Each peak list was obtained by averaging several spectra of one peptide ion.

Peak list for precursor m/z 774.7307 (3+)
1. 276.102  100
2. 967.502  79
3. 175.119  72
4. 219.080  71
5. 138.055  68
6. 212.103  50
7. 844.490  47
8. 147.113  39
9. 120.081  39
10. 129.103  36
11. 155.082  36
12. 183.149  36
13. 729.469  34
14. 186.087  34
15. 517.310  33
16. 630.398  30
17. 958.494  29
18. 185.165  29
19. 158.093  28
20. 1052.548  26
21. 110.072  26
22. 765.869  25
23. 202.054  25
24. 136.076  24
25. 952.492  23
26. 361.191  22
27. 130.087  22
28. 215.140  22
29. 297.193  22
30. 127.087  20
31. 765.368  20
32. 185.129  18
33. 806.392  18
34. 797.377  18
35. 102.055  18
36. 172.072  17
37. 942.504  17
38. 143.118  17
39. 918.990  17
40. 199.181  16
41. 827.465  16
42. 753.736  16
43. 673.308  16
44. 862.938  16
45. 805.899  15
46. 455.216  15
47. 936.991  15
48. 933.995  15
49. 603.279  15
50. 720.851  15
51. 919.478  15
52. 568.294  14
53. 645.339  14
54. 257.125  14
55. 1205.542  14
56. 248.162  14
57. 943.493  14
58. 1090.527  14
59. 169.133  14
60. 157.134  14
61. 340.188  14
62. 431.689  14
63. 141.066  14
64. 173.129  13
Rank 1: AM[+15.9949]GLPLLAVSGVEADDVIGTLAR with a potassium ion in place of a proton (+37.956 Da); the site is not settled, 0.99
Source protein: DNA polymerase I (polA, P00582) | Position in protein: 101-123 | Taxon: Escherichia coli
Assignments: 175.12 is y_1, 517.31 is y_5, 630.40 is y_6, 729.47 is y_7, 844.49 is y_8, 720.85 is y_14^2, 805.90 is y_16^2, 918.99 is y_18^2, 967.50 is y_19^2, 1052.55 is y_21^2, 219.08 is b_2, 276.10 is b_3, 158.09 is y_1-NH3, 827.47 is y_8-NH3, 942.50 is y_9-NH3, 797.38 is y_16-NH3^2, 958.49 is y_19-H2O^2, 155.08 is b_2-CH4SO, 212.10 is b_3-CH4SO, 806.39 is y_16^2 M+1, 919.48 is y_18^2 M+1, 943.49 is y_9-NH3 M+1

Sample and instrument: Sample organism: Escherichia coli. MS/MS fragmentation: HCD.